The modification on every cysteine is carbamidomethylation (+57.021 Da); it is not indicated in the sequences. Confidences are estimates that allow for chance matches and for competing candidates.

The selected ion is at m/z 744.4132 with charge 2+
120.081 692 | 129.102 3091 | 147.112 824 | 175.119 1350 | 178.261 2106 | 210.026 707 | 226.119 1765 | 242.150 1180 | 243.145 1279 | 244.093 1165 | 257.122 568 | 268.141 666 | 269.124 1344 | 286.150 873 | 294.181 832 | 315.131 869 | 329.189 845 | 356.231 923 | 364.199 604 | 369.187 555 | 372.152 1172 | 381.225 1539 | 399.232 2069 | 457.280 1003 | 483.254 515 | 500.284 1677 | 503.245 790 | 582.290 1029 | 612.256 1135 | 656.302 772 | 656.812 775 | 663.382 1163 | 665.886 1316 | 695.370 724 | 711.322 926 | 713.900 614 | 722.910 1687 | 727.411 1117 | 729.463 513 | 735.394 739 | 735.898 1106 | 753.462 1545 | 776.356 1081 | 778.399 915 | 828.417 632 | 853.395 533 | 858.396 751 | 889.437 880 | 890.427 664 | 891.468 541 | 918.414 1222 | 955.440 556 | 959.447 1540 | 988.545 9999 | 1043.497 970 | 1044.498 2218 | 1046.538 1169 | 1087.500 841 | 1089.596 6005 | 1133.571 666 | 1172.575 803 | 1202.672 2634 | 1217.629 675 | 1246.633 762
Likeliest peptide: (carb)-NKLTPLDQQLFK
Reliability: 0.80
Other possibilities: NK(carb)LTPLDQQLFK (0.05)
Same sequence; the site is what is uncertain.
Protein match: Glycine N-acyltransferase-like protein Keg1 (Keg1, Q9DCY0); Species: Mus musculus; Precursor neutral mass: 1486.812 Da
Ions assigned, assuming the first:
120.081: F immonium
129.102: y(1)-H2O
147.112: y(1)
242.150: int QL
244.093: int DQ
257.122: int QQ
268.141: b(2)-H2O
269.124: b(2)-NH3
286.150: b(2)
294.181: y(2)
372.152: int DQQ
381.225: b(3)-H2O
399.232: b(3)
483.254: b(4)-NH3
500.284: b(4)
582.290: int PLDQQ
663.382: y(5)
665.886: y(11)++
695.370: int PLDQQL
735.898: prec-NH3++
778.399: y(6)
988.545: y(8)
1089.596: y(9)
1202.672: y(10)

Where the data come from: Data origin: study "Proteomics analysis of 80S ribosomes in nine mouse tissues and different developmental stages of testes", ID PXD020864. Sample organism: Mus musculus. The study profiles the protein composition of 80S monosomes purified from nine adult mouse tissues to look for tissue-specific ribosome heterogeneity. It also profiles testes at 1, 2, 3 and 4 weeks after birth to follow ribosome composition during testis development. Sample details: material: kidney; time: adult; extract: 80S ribosome (monosome) proteins. The proteins underwent trypsin digestion. Which instrument and fragmentation? Orbitrap Fusion Lumos and HCD.